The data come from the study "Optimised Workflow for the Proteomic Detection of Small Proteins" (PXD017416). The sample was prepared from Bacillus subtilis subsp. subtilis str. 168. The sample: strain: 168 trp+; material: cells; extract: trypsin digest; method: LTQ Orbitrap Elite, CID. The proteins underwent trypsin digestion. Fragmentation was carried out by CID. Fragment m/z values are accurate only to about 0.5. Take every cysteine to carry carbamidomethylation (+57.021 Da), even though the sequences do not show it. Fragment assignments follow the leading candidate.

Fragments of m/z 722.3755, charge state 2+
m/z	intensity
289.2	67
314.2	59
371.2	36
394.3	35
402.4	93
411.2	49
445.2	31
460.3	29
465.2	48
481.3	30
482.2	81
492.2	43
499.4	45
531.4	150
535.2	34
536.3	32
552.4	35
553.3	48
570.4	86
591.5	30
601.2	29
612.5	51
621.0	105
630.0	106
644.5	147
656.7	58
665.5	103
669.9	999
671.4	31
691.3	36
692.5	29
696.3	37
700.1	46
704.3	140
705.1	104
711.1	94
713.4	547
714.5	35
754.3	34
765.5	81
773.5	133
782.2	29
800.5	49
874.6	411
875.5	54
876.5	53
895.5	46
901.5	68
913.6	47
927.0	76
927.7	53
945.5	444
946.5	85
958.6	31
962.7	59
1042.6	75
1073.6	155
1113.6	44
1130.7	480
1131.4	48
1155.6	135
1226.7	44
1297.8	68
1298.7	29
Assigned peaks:
289.2 y3
402.4 y4
531.4 y5
644.5 y6
773.5 y7
874.6 y8
945.5 y9
1073.6 y10
1130.7 y11
630.0 y12^2
665.5 y13^2
314.2 b4
371.2 b5
499.4 b6
570.4 b7
671.4 b8
800.5 b9
913.6 b10
1042.6 b11
1155.6 b12
1226.7 b13
1297.8 b14
927.7 y9-18
1113.6 y11-17
621.0 y12-18^2
481.3 b6-18
482.2 b6-17
552.4 b7-18
553.3 b7-17
895.5 b10-18
713.4 precursor-18^2
875.5 y8 13C
946.5 y9 13C
1298.7 b14 13C
What it could be: {"GGAQGQATEIEIAAK": "99%"}
Mods: none; Theoretical neutral mass: 1442.7365 Da; Error: -0.1 ppm; Share of listed intensity explained: 63%; Bond coverage: 13 of 14; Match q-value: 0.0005; Specificity: one end was not made by the enzyme